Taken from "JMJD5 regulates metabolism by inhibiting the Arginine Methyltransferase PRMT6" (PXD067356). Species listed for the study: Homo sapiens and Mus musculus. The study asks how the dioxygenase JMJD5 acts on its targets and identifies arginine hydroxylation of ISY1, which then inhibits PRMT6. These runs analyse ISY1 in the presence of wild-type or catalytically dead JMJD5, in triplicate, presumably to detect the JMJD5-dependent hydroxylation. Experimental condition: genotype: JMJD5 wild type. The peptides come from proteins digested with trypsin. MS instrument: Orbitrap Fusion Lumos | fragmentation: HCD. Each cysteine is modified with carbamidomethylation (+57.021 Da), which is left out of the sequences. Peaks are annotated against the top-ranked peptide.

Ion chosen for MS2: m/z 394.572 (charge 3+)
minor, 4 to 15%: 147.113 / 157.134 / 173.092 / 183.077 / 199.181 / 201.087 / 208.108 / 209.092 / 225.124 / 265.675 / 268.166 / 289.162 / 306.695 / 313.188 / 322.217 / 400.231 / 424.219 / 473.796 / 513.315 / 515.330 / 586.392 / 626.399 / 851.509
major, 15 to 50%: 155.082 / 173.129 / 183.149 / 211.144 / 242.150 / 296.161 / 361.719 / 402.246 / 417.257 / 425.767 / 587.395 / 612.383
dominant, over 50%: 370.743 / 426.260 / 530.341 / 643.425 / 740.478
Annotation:
mz,ion
147.113,y1 +K
417.257,y3 +NR
530.341,y4 +I
265.675,y4^2
643.425,y5 +L
322.217,y5^2
740.478,y6 +P
370.743,y6^2
201.087,b2 +EA
400.231,y3-17
513.315,y4-17
626.399,y5-17
851.509,y7-17
426.260,y7-17^2
183.077,b2-18
296.161,b3-18
424.219,b4-18
173.092,a2
183.149,int. PL-28
211.144,int. PL
242.150,int. LQ
313.188,int. ALQ
Candidate sequences:
1. EALQPLINRK, 0.99
Formula: C52H92N16O15 | Calculated mass: 1180.6928 Da | Bonds covered: 6 of 9 | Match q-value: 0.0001